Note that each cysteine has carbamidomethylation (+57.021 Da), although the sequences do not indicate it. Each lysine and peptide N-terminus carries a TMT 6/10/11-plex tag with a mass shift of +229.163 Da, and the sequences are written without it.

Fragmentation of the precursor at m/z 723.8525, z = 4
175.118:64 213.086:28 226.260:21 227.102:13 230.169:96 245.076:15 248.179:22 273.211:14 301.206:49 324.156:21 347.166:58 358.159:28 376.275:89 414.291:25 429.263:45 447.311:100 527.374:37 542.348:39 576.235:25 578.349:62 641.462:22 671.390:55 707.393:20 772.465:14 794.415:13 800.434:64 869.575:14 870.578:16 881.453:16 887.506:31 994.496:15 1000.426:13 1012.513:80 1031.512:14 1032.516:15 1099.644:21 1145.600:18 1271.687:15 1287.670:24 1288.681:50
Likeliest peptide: AQIEEPDPPEMETSLDSSEMAK (near certain)
PTMs: only the fixed ones; Calculated mass: 2891.3822 Da; Precursor mass error: -0.5 ppm; Explained intensity: 58%; Backbone bonds with an ion: 11 of 21; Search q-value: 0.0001; From protein: Remodeling and spacing factor 1 (RSF1, Q96T23); Protein positions: 527-548; Taxon: Homo sapiens; Observed mass: 2891.381 Da
Fragment assignments:
376.275 → y1
447.311 → y2
578.349 → y3
707.393 → y4
881.453 → y6
301.206 → b1
429.263 → b2
542.348 → b3
671.390 → b4
800.434 → b5
1012.513 → b7
994.496 → b7-H2O
273.211 → a1
213.086 → internal PD
227.102 → internal EP
324.156 → internal PPE
230.169 → intact tag

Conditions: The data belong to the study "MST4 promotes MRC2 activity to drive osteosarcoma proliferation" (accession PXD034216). Organism of origin: Homo sapiens. Experimental condition: strain: SaOS-2; material: osteosarcoma cells; tmt mix: MST4 overexpression and empty vector control, three replicates each. The digest was prepared with trypsin. How were the spectra acquired? On Orbitrap Fusion, using HCD.